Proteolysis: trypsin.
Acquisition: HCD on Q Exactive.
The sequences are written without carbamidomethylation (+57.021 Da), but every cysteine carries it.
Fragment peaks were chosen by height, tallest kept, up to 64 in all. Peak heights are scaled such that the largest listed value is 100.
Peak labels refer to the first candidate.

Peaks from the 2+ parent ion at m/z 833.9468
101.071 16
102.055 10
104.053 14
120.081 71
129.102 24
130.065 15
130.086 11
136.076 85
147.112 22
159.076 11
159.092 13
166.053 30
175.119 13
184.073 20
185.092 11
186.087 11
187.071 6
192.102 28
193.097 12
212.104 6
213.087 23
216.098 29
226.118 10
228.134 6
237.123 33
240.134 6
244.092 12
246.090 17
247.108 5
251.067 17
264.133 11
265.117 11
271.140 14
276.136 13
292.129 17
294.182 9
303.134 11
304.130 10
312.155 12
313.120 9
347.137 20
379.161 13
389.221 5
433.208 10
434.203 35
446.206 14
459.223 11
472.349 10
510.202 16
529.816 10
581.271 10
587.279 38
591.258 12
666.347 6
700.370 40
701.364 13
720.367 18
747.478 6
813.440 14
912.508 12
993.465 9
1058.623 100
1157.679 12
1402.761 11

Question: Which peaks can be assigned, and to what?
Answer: 147.112 = y1 | 472.349 = y4 | 747.478 = y6 | 1058.623 = y9 | 529.816 = y9^2 | 1157.679 = y10 | 1402.761 = y13 | 265.117 = b2 | 379.161 = b4 | 510.202 = b5 | 129.102 = y1-H2O | 130.086 = y1-NH3 | 247.108 = b2-H2O | 304.130 = b3-H2O | 591.258 = b6-H2O | 237.123 = a2 | 216.098 = internal TGG | 246.090 = internal GGM | 312.155 = internal VPD | 347.137 = internal TGGM | 389.221 = internal FQI | 459.223 = internal PDVF | 587.279 = internal PDVFQ | 700.370 = internal PDVFQI | 101.071 = Q immonium | 104.053 = M immonium | 120.081 = F immonium | 136.076 = Y immonium

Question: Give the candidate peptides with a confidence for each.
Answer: YTGGMVPDVFQIIVK
Probability correct: 99%
Competing matches: n/a

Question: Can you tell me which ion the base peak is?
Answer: The ion at m/z 1058.623 is y9, corresponding to the last 9 residues (PDVFQIIVK), charge 1+.

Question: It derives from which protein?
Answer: Sedoheptulose-1,7-bisphosphatase, chloroplastic (D9Q98_005810, A0A9D4Z0Y1), residues 283 to 297.

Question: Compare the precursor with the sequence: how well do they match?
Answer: That is an error of -0.6 ppm, since the calculated m/z is 833.9473.

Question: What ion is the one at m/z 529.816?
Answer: The signal at m/z 529.816 is annotated y9^2: the last 9 residues (PDVFQIIVK), charge 2+.